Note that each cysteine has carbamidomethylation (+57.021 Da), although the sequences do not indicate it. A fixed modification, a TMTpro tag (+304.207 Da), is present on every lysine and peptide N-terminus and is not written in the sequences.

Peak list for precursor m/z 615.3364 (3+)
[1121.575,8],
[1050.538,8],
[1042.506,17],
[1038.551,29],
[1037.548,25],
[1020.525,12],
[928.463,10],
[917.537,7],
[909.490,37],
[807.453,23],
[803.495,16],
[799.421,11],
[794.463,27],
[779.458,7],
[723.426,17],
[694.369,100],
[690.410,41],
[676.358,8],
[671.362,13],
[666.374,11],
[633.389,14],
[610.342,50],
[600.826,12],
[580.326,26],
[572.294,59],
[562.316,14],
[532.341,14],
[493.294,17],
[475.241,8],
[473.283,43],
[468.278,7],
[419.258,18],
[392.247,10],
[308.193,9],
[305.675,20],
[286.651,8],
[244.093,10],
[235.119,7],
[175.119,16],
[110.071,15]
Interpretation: STSNIQDALHGQLR
Probability: 99%
Mods: only the fixed ones
Monoisotopic mass: 1842.9873 Da
Error: +0.1 ppm
Share of listed intensity explained: 66%
Bond coverage: 11 of 13
Protein: PDZ and LIM domain protein 3 (Pdlim3, O70209)
Location: 151-164
Observed mass: 1842.987 Da
Termini: one end was not made by the enzyme
Peak labels:
110.071: imm H
175.119: y1
244.093: int. QD
305.675: y5++
392.247: b1
473.283: y4
493.294: b2
562.316: b3-H2O
580.326: b3
610.342: y5
666.374: a4
676.358: y12++
694.369: b4
723.426: y6
779.458: a5
794.463: y7
807.453: b5
909.490: y8
1020.525: y9-NH3
1037.548: y9
1038.551: y9 isotope
1050.538: b7
1121.575: b8

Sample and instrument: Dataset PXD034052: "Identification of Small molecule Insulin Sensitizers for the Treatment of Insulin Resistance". The sample was prepared from Mus musculus. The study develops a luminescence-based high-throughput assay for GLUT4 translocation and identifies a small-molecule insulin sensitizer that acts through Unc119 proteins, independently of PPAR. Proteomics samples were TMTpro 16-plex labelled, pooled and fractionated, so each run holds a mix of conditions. Sample conditions: multiplex: pooled TMTpro-16plex channels of mixed experimental conditions. The enzyme used for digestion was trypsin. Instrument used: Orbitrap Eclipse. Fragmentation used: HCD.